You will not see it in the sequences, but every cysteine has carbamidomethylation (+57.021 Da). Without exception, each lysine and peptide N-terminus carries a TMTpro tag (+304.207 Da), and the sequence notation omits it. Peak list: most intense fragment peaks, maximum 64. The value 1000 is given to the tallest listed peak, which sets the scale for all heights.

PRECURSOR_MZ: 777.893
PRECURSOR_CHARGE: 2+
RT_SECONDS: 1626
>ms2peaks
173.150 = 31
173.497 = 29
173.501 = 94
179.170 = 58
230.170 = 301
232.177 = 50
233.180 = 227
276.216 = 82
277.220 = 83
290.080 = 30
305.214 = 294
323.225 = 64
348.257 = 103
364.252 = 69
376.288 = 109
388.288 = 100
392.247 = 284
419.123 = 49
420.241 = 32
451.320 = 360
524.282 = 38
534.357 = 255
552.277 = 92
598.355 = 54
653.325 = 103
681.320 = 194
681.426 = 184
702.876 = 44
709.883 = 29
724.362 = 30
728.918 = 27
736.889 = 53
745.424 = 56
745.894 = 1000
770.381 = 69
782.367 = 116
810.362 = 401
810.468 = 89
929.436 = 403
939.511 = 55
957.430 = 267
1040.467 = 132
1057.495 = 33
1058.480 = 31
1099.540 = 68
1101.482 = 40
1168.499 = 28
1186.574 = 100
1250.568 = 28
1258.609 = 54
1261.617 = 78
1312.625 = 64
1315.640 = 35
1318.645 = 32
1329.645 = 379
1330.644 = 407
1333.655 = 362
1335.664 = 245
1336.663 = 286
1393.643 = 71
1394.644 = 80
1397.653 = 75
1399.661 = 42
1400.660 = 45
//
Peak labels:
- y1 +K, 451.320
- y2 +M(ox), 598.355
- y3 +F, 745.424
- b1 +S, 392.247
- b2 +C, 552.277
- b3 +E, 681.320
- b4 +E, 810.362
- b5 +F, 957.430
- y2-CH4SO, 534.357
- y3-CH4SO, 681.426
- y4-CH4SO, 810.468
- y5-CH4SO, 939.511
- y6-CH4SO, 1099.540
- b6-CH4SO, 1040.467
- a1, 364.252
- a2, 524.282
- a3, 653.325
- a4, 782.367
- a5, 929.436
- prec-CH4SO²⁺, 745.894
- int. CEE, 419.123
- tag ion, 305.214
Candidates:
1. SCEEFM(ox)K	0.99
Monoisotopic mass: 1553.7715 Da; Species: Rattus norvegicus

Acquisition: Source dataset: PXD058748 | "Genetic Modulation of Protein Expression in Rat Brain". The sample was taken from Rattus norvegicus. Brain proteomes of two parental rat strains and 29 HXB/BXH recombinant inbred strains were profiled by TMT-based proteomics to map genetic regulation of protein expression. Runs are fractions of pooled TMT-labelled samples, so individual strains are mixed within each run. Protein digestion was performed with trypsin. Instrument used: Orbitrap Fusion. Fragmentation used: HCD.